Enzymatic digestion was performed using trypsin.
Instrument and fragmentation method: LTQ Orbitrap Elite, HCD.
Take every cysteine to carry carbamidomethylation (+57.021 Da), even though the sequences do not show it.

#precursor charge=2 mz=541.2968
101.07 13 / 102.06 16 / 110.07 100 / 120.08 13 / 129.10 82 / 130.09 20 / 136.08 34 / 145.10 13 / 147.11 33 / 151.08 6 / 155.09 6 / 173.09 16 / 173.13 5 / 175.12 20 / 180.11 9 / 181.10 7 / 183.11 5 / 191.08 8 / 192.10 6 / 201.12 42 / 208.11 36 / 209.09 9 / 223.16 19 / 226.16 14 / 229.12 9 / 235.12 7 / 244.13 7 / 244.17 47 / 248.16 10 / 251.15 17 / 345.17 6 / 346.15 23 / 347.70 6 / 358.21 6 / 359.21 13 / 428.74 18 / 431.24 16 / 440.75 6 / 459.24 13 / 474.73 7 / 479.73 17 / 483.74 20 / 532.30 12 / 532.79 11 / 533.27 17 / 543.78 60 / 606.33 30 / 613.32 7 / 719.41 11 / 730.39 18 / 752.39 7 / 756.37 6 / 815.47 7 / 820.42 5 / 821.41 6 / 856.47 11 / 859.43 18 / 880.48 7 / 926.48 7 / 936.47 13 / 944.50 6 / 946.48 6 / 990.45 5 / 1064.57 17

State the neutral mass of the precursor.
Subtract 1.00728 from the m/z and multiply the result by 2: 1080.579 Da.

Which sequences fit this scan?
QPHIFTNPK, probability 99%

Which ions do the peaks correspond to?
110.07 → immonium H
129.10 → y1-H2O
244.17 → y2
208.11 → b2-H2O
147.11 → y1
606.33 → y5
346.15 → b3-NH3
130.09 → y1-NH3
428.74 → y7²⁺
226.16 → y2-H2O
101.07 → a1
120.08 → immonium F
856.47 → y7
719.41 → y6
209.09 → b2-NH3
358.21 → y3
345.17 → b3-H2O

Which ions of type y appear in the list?
y1, y2, y3, y5, y6 and y7.

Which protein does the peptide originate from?
Small ribosomal subunit protein uS17 (orf19.4149.1, A0A1D8PN83), residues 16 to 24.

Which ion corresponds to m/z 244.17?
m/z 244.17 corresponds to y2, i.e. the last 2 residues (PK), charge 1+.

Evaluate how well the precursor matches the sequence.
Calc. m/z 541.2931, error +6.9 ppm.